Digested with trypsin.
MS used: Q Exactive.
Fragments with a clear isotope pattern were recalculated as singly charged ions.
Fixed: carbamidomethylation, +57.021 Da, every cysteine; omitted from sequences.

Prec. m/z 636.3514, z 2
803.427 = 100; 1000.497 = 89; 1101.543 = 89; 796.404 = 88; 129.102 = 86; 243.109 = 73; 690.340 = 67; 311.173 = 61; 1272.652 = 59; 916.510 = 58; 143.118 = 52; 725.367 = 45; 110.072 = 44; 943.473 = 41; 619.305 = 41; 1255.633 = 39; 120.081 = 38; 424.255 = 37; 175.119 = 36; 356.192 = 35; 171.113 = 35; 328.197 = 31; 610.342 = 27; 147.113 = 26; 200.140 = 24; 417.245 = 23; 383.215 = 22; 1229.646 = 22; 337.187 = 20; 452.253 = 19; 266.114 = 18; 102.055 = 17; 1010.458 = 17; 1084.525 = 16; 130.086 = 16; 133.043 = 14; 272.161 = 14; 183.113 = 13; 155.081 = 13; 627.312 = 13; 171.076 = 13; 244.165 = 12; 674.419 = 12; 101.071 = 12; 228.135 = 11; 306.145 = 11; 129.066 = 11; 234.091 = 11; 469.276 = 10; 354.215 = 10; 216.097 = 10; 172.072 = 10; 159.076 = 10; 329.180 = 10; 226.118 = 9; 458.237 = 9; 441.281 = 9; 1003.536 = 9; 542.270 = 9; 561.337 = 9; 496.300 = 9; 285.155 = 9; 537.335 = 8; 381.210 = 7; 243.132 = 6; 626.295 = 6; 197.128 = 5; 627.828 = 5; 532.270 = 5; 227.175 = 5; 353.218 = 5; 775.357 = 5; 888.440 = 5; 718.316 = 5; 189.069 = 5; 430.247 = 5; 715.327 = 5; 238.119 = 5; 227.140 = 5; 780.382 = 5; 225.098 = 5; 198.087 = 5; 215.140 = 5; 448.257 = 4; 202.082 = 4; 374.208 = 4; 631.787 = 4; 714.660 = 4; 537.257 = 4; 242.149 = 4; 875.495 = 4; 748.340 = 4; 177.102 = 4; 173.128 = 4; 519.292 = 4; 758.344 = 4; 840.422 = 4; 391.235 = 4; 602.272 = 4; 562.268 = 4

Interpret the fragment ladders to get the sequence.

A neutral mass of 1270.688 Da follows from the precursor at m/z 636.3514 with charge 2+.

y series (read from the C-terminus; start 19.018, water plus a proton):
y1 147.113: +128.095 = K
y ion 417.245: +270.132 = possibly N + R (order not shown)
y ion 532.270: +115.025 = D
y ion 619.305: +87.035 = S
y ion 690.340: +71.035 = A
y ion 803.427: +113.087 = L/I
y ion 916.510: +113.083 = L/I
Delta mass, final y ion to intact peptide (MH+): 355.19 = residues left unassigned

Stepping through the b ions from the N-terminus, beginning from a proton (1.007):
b ion 129.066: +128.059 = possibly Q, or A + G (order not shown)
b ion 243.109: +114.043 = N
b ion 356.192: +113.083 = L/I
b ion 469.276: +113.084 = L/I

Sequence with mass gaps: {128.059}NLLLASD{270.132}K. Each L may be isoleucine.

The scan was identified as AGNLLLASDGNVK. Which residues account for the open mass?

128.059 = AG (calculated 128.059)
270.132 = GNV (calculated 270.133)
The whole peptide comes to 1270.688 Da, against 1270.688 measured.

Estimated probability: 99%
Ion assignments: 147.113 (y1), 417.245 (y4), 532.270 (y5), 619.305 (y6), 690.340 (y7), 803.427 (y8), 916.510 (y9), 129.066 (b2), 243.109 (b3), 356.192 (b4), 469.276 (b5), 129.102 (y1-H2O), 130.086 (y1-NH3), 602.272 (y6-NH3), 225.098 (b3-H2O), 452.253 (b5-NH3), 101.071 (a2), 328.197 (a4), 441.281 (a5), 272.161 (int. LAS), 285.155 (int. GNL)